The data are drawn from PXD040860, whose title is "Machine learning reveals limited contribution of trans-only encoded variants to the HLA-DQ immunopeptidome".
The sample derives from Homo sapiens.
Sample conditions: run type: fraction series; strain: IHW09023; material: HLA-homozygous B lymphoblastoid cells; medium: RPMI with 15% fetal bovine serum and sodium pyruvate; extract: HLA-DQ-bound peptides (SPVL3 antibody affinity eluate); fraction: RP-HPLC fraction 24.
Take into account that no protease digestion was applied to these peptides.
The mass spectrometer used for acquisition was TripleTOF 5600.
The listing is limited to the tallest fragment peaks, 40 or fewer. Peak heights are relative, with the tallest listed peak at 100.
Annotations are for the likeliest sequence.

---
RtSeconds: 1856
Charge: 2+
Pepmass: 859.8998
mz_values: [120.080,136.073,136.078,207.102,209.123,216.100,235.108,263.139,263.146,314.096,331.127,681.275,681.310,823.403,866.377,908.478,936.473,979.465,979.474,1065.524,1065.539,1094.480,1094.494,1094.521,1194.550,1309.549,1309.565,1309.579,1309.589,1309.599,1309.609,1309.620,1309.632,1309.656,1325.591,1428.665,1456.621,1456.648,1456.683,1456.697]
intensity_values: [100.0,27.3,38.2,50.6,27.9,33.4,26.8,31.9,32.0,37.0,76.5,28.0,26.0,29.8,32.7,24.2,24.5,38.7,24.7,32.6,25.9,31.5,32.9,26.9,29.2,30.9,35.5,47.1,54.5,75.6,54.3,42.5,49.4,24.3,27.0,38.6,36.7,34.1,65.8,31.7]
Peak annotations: y2 (263.139) | b2 (216.100) | b3 (331.127) | b8 (823.403) | b9 (936.473) | b10 (1065.524) | b11 (1194.550) | b12 (1309.565) | b13 (1456.621) | b3-NH3 (314.096) | a9 (908.478) | a13 (1428.665) | imm. F (120.080)
Leading candidate: SQDLGQHGLEEDFML
Assignment confidence: 0.99
Chemical formula: C73H111N19O27S
Calculated mass: 1717.7618 Da
Mass error: +13.5 ppm
Intensity explained: 34%
Cleavages seen: 8 of 14
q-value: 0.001
Source protein: Serglycin (SRGN, P10124)
Location: 144-158
Organism: Homo sapiens
Precursor neutral mass: 1717.785 Da
Order not shown by the fragments: S1-Q2, L4-G8, M14-L15